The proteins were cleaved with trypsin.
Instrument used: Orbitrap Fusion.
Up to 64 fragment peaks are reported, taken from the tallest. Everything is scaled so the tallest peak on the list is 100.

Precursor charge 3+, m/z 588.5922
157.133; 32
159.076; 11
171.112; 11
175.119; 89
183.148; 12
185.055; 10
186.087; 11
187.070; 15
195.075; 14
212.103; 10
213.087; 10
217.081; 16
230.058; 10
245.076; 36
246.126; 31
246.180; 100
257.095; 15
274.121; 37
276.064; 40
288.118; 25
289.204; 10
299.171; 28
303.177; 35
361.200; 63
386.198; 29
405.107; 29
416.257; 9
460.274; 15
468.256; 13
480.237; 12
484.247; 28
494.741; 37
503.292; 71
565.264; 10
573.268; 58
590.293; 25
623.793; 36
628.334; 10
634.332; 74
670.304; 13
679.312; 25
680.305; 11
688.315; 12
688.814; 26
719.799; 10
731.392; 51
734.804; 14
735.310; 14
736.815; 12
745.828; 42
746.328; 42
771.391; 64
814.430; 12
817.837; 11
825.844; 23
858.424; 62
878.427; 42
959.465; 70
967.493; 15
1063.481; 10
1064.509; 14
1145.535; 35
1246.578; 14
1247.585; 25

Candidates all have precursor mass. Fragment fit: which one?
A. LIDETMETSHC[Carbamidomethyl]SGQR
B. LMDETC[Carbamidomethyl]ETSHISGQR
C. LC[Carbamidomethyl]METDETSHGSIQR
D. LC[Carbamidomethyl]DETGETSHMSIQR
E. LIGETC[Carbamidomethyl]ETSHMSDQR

D

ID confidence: 99%
Interpreted peaks:
- 175.119: y1
- 634.332: y5
- 503.292: y4
- 959.465: y8
- 771.391: y6
- 858.424: y7
- 573.268: y10²⁺
- 746.328: y13²⁺ iso1
- 745.828: y13²⁺
- 276.064: internal C[Carbamidomethyl]D
- 274.121: b2
- 623.793: y11²⁺
- 245.076: internal DE
- 1145.535: y10
- 303.177: y2
- 246.126: a2
- 386.198: y6²⁺
- 405.107: internal C[Carbamidomethyl]DE
- 288.118: internal ETG
- 679.312: y12-H2O²⁺
- 825.844: y14²⁺
- 217.081: internal DE-CO
- 187.070: internal GE
- 1246.578: y11
- 736.815: y13-H2O²⁺
- 480.237: y8²⁺
- 688.315: y12²⁺
- 159.076: internal TG
- 416.257: y3
Looks chimeric with: LGQM[Oxidation]GDVVDVK, 2+, precursor 588.80. Ions: b2 171.112, y2 246.180, b3 299.171, y4 460.274, y7 731.392, y8 878.427